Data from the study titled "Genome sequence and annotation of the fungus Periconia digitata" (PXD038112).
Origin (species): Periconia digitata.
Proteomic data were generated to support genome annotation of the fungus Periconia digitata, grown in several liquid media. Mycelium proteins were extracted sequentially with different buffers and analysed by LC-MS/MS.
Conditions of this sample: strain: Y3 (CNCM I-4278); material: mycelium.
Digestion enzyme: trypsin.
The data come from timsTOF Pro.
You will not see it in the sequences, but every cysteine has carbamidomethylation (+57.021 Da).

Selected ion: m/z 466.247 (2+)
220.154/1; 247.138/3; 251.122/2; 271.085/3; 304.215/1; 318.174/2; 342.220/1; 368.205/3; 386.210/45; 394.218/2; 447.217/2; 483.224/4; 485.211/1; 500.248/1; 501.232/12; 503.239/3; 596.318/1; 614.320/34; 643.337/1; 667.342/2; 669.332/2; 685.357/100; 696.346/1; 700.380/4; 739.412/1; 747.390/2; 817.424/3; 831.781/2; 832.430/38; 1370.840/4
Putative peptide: VFALDPNR [confident]
Molecular formula: C42H66N12O12; Theoretical neutral mass: 930.4923 Da; Cleavages seen: 6 of 7; Source protein: 21 kDa subunit of NADH dehydrogenase (PDIGIT_LOCUS11461, A0A9W4UKI9); Location: 26-33; Taxon: Periconia digitata; Order not fixed by the main ion series: N7-R8
Interpreted peaks: 247.138 b2; 251.122 y4++; 318.174 b3; 386.210 y3; 447.217 int. FALD; 483.224 y4-H2O; 501.232 y4; 596.318 y5-H2O; 614.320 y5; 643.337 b6; 667.342 y6-H2O; 685.357 y6; 832.430 y7